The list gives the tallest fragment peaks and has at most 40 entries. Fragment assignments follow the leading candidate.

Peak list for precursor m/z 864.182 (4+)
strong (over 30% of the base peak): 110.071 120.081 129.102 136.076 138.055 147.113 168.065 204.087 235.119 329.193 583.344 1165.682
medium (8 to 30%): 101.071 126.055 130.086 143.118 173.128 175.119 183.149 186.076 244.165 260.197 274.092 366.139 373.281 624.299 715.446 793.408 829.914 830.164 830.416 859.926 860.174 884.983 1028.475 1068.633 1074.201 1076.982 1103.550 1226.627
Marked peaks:
| m/z | ion |
|---|---|
| 147.113 | y1 |
| 260.197 | y2 |
| 373.281 | y3 |
| 1068.633 | y9 |
| 1165.682 | y10 |
| 583.344 | y10 2+ |
| 884.983 | y15 2+ |
| 1103.550 | y18 2+ |
| 829.914 | y28 4+ |
| 235.119 | b2 |
| 129.102 | y1-H2O |
| 130.086 | y1-NH3 |
| 859.926 | prec-NH3 4+ |
| 624.299 | int PPEDGK |
| 101.071 | imm. Q |
| 110.071 | imm. H |
| 120.081 | imm. F |
| 136.076 | imm. Y |
| 830.164 | y28 4+ iso1 |
| 830.416 | y28 4+ iso2 |
| 860.174 | prec-NH3 4+ iso1 |
Peptide candidates:
  HPPEDGKPNYLNC(cam)YVYGFHPPQIEIDLLK	0.90
Elemental formula: C160H233N39O45S; Calculated mass: 3452.6863 Da; Bonds covered: 9 of 28; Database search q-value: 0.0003; Residues whose order the peaks leave open: P3-L11, N12-Y14, V15-H19, P21-D26

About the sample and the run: For digestion, trypsin was used. The mass spectrometer was Q Exactive HF-X.